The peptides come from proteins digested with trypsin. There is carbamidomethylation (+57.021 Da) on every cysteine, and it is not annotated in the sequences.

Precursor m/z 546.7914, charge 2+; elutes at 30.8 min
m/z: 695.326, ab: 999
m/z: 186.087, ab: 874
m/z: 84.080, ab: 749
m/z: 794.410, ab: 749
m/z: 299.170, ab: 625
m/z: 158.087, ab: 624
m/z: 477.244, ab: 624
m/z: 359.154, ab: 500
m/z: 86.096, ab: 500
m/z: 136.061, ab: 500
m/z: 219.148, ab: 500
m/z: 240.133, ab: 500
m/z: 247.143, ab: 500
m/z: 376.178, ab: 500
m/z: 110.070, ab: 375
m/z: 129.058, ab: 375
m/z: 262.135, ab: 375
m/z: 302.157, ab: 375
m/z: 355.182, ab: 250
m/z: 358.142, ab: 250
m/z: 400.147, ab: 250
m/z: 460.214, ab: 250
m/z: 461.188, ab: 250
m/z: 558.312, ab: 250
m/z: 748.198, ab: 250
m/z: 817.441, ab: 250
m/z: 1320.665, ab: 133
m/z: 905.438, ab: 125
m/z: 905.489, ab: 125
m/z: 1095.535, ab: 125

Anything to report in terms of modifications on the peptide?
No modifications to list.

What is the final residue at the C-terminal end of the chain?
Lysine, i.e. K.

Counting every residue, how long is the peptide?
Residues: 10.

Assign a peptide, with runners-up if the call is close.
{"NAIVFATNDK": "confident"}

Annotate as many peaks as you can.
* 84.08 = K-NH3 immonium
* 86.10 = L/I immonium
* 158.09 = a_2
* 186.09 = b_2
* 219.15 = int VF-CO
* 247.14 = int VF
* 262.14 = y_2
* 299.17 = b_3
* 359.15 = y_3-NH3
* 376.18 = y_3
* 460.21 = y_4-NH3
* 477.24 = y_4
* 695.33 = y_6
* 794.41 = y_7

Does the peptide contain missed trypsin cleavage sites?
It has none.

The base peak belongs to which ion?
The signal at m/z 695.326 is annotated y_6: the last 6 residues (FATNDK), charge 1+.

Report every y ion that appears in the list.
y2, y3, y4, y6 and y7.

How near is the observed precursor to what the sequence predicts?
Referenced to the computed m/z of 546.7878, the error is +6.5 ppm.